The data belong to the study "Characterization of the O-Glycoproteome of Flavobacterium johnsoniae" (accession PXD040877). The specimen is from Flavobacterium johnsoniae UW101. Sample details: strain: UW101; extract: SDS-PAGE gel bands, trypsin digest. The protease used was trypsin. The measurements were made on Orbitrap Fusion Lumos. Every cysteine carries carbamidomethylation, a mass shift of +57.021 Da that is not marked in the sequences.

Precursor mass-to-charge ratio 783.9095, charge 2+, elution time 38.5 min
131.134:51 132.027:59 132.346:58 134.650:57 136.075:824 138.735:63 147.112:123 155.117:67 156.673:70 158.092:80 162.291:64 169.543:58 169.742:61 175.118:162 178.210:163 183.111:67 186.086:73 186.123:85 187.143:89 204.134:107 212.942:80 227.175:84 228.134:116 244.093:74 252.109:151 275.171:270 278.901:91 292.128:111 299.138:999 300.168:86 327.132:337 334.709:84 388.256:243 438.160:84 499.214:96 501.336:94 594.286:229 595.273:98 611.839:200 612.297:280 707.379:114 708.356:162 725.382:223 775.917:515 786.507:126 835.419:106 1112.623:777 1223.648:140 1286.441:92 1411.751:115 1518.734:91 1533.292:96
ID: YYQPDNATLIIAGK
ID confidence: 99%
Modified residues: none | Chemical formula: C72H111N17O22 | Calculated monoisotopic mass: 1565.8090 Da | Precursor mass error: -2.9 ppm | Bond coverage: 8 of 13 | Taxon: Flavobacterium johnsoniae | Residues the ladder does not order: P4-N6, A7-L9
Assigned peaks: 136.08: immonium Y, 147.11: y1, 158.09: int. NA-CO, 186.09: int. NA, 186.12: y2-H2O, 204.13: y2, 227.18: int. LI, 275.17: y3, 292.13: int. YQ, 299.14: a2, 327.13: b2, 388.26: y4, 438.16: b3-NH3, 499.21: int. PDNAT, 501.34: y5, 611.84: y12-H2O++, 612.30: int. PDNATL, 786.51: y8, 1112.62: y11, 1223.65: y12-NH3